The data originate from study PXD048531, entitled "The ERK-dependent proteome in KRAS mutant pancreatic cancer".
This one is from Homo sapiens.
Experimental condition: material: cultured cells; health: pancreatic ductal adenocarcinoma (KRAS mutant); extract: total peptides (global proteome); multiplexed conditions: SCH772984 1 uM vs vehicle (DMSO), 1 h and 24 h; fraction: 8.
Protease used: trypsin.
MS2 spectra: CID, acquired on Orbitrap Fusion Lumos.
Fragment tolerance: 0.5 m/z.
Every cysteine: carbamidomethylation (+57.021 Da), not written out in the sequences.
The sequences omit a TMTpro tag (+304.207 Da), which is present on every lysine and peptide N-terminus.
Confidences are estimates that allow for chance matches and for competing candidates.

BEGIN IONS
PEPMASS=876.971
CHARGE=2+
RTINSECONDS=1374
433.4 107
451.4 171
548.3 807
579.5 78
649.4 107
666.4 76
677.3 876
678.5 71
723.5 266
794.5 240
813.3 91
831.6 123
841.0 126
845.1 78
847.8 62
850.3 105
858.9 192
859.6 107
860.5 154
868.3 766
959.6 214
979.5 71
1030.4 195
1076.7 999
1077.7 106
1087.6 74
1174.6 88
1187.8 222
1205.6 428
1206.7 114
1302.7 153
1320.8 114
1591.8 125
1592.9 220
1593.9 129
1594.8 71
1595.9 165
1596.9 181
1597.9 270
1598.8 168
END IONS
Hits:
1. QDEPGQAGSQK, firm
Theoretical neutral mass: 1751.9299 Da
Matched intensity: 69%
Species: Homo sapiens
Precursor neutral mass: 1751.927 Da
Residues whose order the peaks leave open: G5-Q6
Ion assignments:
y8: 1076.7
b3: 677.3
b2: 548.3
p-18^2: 868.3
y9: 1205.6
y4: 723.5
y5: 794.5
b6: 959.6
b7: 1030.4
y1: 451.4
b10 or y10-18: 1302.7
y9 isotope: 1206.7
y10: 1320.8
a3 or y3-17: 649.4
b1 or y1-18: 433.4
y8 isotope: 1077.7
b9: 1174.6
y2: 579.5
y3: 666.4
b8: 1087.6
y7: 979.5